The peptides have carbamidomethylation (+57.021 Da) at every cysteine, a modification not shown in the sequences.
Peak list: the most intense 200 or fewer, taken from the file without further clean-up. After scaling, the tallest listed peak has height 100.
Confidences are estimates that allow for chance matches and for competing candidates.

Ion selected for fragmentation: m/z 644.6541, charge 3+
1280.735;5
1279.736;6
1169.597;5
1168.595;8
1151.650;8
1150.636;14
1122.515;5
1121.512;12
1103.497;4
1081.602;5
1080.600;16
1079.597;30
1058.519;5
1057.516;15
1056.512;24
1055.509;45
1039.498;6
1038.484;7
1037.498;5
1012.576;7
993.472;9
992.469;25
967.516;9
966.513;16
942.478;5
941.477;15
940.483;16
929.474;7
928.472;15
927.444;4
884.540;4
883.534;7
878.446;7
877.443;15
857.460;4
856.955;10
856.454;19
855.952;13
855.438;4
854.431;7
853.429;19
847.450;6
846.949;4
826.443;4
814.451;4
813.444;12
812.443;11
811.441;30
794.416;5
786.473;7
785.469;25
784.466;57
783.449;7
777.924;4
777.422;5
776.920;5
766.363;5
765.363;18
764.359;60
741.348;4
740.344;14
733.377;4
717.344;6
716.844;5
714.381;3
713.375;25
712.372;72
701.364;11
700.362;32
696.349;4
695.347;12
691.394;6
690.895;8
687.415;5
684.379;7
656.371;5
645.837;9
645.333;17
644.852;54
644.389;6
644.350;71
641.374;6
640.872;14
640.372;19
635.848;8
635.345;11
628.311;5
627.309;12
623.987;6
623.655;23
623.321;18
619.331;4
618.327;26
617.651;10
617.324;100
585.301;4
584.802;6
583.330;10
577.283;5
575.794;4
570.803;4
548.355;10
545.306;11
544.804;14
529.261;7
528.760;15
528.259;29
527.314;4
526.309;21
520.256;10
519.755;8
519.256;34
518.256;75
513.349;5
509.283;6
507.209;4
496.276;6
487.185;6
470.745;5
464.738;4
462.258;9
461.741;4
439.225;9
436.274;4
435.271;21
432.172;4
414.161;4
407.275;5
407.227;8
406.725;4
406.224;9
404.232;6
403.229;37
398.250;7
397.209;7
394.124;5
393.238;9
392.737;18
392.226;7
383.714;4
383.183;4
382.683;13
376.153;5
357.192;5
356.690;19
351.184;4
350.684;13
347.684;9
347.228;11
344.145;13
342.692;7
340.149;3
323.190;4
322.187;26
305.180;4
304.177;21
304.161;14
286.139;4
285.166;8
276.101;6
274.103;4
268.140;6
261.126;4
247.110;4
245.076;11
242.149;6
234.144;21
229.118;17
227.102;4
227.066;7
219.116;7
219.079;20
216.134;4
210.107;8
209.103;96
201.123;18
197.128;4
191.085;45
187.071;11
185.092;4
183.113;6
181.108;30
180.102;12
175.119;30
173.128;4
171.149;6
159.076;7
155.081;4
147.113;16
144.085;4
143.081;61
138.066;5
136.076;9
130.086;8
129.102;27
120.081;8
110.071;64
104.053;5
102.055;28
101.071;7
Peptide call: QRLQGEVEDLM(+15.99)VDVER [confident]
Mods: oxidation on M11 | Calculated monoisotopic mass: 1930.9418 Da | Cleavages seen: 14 of 15 | Source protein: Myosin-3 (MYH3, P11055) | Taxon: Homo sapiens | Neutral mass: 1930.940 Da
What each peak is:
- y1+, 175.119
- y2+, 304.161
- y3+, 403.229
- y4+, 518.256
- y5+, 617.324
- y6+, 764.359
- y6++, 382.683
- y7+, 877.443
- y7++, 439.225
- y8+, 992.469
- y9+, 1121.512
- b2+, 285.166
- b3+, 398.250
- b4+, 526.309
- b5+, 583.330
- b6+, 712.372
- b6++, 356.690
- b7+, 811.441
- b7++, 406.224
- b8+, 940.483
- b8++, 470.745
- b9+, 1055.509
- b9++, 528.259
- b10+, 1168.595
- b10++, 584.802
- y6-CH4SO+, 700.362
- y6-CH4SO++, 350.684
- y7-CH4SO+, 813.444
- y7-CH4SO++, 407.227
- y8-CH4SO+, 928.472
- y9-CH4SO+, 1057.516
- y9-H2O+, 1103.497
- b2-NH3+, 268.140
- b4-NH3+, 509.283
- b6-NH3+, 695.347
- b6-H2O++, 347.684
- b7-NH3+, 794.416
- b8-H2O++, 461.741
- b9-H2O+, 1037.498
- b9-NH3+, 1038.484
- b10-H2O++, 575.794
- a1+, 101.071
- a6+, 684.379
- a7+, 783.449
- precursor-CH4SO+++, 623.321
- int GEV, 286.139
- int VED, 344.145
- int DLM(+15.99), 376.153
- Imm-E, 102.055
- Imm-M, 104.053
- y6-CH4SO++ M+1, 351.184
- b6++ M+1, 357.192
- y6++ M+1, 383.183
- y3+ M+1, 404.232
- b7++ M+1, 406.725
- y4+ M+1, 519.256
- y4+ M+2, 520.256
- b4+ M+1, 527.314
- b9++ M+1, 528.760
- b9++ M+2, 529.261
- b10++ M+1, 585.301
- y5+ M+1, 618.327
- y5+ M+2, 619.331
- precursor-CH4SO+++ M+1, 623.655
- precursor-CH4SO+++ M+2, 623.987
- b6-NH3+ M+1, 696.349
- y6-CH4SO+ M+1, 701.364
- b6+ M+1, 713.375
- b6+ M+2, 714.381
- y6+ M+1, 765.363
- y6+ M+2, 766.363
- b7+ M+1, 812.443
- y7-CH4SO+ M+1, 814.451
- y7+ M+1, 878.446
- y8-CH4SO+ M+1, 929.474
- y8+ M+1, 993.472
- b9+ M+1, 1056.512
- y9-CH4SO+ M+1, 1058.519
- y9+ M+1, 1122.515
- b10+ M+1, 1169.597

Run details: Source organism: Homo sapiens. Cleaved with trypsin. Acquired with HCD fragmentation.